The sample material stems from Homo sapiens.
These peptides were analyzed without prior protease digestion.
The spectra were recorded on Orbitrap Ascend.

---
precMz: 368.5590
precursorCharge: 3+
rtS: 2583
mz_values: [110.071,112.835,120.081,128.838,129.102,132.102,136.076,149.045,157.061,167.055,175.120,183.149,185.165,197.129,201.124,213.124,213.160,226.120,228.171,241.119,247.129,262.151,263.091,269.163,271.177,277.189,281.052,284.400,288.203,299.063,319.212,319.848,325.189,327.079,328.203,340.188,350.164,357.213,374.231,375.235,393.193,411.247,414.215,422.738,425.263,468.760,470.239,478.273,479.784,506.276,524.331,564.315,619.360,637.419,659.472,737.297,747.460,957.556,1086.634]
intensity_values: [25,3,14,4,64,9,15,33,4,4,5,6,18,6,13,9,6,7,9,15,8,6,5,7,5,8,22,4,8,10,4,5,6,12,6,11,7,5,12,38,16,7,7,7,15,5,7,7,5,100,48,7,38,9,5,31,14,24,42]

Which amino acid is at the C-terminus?
Leucine or isoleucine, written L/I.

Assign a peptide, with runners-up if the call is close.
KEVKIMSRL [very strong]

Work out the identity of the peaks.
y(1) +L (132.102), y(2) +R (288.203), y(3) +S (375.235), y(4) +M (506.276), y(5) +I (619.360), y(6) +K (747.460), y(6)²⁺ (374.231), b(3) +KEV (357.213), y(2)-NH3 (271.177), y(8)-H2O (957.556), b(2)-NH3 (241.119), b(3)-NH3 (340.188), b(8)-NH3²⁺ (478.273)

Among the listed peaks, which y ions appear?
y1, y2, y3, y4, y5 and y6.

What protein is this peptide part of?
Epithelial discoidin domain-containing receptor 1 (DDR1, Q08345), residues 671 to 679.